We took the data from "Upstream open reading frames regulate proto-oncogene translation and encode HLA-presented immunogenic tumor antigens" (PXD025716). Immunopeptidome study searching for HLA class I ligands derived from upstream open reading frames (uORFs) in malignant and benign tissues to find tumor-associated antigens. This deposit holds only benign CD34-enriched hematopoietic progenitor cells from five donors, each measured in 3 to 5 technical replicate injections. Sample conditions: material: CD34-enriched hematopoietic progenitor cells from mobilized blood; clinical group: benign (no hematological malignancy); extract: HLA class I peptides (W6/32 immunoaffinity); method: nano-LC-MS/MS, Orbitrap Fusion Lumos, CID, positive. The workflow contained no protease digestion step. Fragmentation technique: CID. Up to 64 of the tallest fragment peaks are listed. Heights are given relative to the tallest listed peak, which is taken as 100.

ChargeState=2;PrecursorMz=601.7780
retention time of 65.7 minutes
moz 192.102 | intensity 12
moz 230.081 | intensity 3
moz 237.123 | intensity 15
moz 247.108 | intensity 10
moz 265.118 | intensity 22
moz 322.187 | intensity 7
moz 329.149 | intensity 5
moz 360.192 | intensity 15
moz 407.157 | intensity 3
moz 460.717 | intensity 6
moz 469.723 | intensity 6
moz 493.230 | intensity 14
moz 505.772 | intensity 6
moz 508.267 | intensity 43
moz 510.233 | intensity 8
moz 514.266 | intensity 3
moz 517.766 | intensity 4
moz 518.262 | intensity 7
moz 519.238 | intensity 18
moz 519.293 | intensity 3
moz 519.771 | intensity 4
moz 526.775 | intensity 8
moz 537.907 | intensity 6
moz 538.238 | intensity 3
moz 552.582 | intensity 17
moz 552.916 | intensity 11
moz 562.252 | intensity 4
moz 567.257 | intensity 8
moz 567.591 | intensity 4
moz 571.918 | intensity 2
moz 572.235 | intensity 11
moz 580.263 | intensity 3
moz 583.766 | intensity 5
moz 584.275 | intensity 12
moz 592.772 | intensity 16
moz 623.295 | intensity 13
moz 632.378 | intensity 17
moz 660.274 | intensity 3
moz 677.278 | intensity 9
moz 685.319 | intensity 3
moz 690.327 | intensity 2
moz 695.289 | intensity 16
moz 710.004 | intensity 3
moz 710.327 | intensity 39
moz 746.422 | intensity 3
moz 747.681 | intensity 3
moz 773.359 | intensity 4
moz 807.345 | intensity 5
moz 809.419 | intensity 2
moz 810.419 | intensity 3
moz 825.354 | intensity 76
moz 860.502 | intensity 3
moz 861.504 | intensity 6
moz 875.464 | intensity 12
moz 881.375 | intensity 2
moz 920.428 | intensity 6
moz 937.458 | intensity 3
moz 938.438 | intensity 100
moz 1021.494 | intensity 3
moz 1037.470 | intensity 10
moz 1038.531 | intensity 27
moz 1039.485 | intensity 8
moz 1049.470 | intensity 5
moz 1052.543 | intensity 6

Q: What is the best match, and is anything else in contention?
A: YTIDSDWRF
How sure: very high

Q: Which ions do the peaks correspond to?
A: y2 (322.187) | y3 (508.267) | y4 (623.295) | y5 (710.327) | y6 (825.354) | y7 (938.438) | y7 2+ (469.723) | y8 (1039.485) | b2 (265.118) | b4 (493.230) | b5 (580.263) | b6 (695.289) | b7 (881.375) | b8 (1037.470) | b8 2+ (519.238) | y6-H2O (807.345) | y7-H2O (920.428) | y7-H2O 2+ (460.717) | b2-H2O (247.108) | b3-H2O (360.192) | b5-H2O (562.252) | b6-H2O (677.278) | b8-H2O 2+ (510.233) | a2 (237.123) | precursor-H2O 2+ (592.772)

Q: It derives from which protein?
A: DNA-dependent protein kinase catalytic subunit (PRKDC, P78527), residues 2589 to 2597.